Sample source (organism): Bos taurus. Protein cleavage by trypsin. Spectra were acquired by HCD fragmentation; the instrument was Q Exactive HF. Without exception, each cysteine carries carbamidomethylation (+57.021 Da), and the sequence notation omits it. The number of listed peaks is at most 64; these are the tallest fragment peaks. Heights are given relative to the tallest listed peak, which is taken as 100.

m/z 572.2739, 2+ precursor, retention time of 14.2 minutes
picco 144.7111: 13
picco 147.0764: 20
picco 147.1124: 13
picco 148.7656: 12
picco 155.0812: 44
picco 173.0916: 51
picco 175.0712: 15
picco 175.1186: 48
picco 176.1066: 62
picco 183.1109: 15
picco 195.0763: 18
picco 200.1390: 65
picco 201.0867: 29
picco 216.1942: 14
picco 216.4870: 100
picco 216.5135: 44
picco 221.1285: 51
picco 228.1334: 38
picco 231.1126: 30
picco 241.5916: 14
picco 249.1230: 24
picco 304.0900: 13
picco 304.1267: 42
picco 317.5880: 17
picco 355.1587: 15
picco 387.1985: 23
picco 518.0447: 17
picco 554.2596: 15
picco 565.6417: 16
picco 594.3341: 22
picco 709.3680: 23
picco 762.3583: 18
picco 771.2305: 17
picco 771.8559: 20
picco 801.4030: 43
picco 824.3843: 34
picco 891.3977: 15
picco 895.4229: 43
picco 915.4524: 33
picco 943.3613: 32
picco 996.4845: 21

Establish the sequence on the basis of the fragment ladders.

The precursor ion at m/z 572.2739 carries charge 2+, so its neutral mass is 1142.533 Da.

y-ion series, C-terminus onward, starting at 19.018 (water plus a proton):
y1 175.1186: +156.1008 = R
y? 594.3341: +419.2155 = unidentified residues
y? 709.3680: +115.0339 = D
y? 824.3843: +115.0163 = D
y? 895.4229: +71.0386 = A
y? 996.4845: +101.0616 = T
From the end of the y ladder to the whole peptide (MH+): 147.06 = F

Partial sequence: FTADD<gap 419.2155>R.

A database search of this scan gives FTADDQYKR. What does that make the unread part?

QYK accounts for the 419.2155 gap (calc. 419.217).
Calculated mass 1142.536 Da; observed 1142.533 Da.

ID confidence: secure
Peak assignments: y1+ = 175.1186, a2+ = 221.1285, b2-H2O+ = 231.1126, b2+ = 249.1230, y4+ = 594.3341, y5+ = 709.3680, y6+ = 824.3843, y7+ = 895.4229, y8+ = 996.4845